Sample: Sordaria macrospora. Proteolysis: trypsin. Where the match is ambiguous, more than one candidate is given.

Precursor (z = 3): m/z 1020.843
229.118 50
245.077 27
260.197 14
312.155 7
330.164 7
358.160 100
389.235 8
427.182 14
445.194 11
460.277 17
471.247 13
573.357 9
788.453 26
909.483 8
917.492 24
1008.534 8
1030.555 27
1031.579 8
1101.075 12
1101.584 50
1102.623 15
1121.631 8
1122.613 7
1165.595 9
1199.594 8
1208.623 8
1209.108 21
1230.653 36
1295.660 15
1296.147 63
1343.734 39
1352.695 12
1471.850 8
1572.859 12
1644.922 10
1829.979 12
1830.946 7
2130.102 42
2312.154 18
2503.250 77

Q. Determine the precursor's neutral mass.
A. From (m/z − 1.00728) × 3 we get 3059.507 Da.

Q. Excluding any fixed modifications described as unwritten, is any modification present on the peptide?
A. None.

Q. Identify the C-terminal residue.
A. K, lysine.

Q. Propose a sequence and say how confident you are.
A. IDELSSSQAANDADATKLEALESQIAELK [confident]

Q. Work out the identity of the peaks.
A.
260.197	y2
389.235	y3
460.277	y4
573.357	y5
788.453	y7
917.492	y8
1230.653	y11
1343.734	y12
1471.850	y13
1572.859	y14
1829.979	y17
2130.102	y20
1101.075	y21^2
1208.623	y23^2
2503.250	y24
1295.660	y25^2
229.118	b2
358.160	b3
471.247	b4
2312.154	y22-NH3
1199.594	y23-H2O^2
330.164	a3
245.077	internal DE
445.194	internal DELS

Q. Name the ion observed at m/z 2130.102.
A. The peak at m/z 2130.102 is assigned to y20, which represents the last 20 residues (ANDADATKLEALESQIAELK), charge 1+.

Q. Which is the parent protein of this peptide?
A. Uncharacterized protein (SMACR_03465, A0A8S8ZXP4), residues 501 to 529.

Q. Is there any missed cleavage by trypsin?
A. 1: after K17.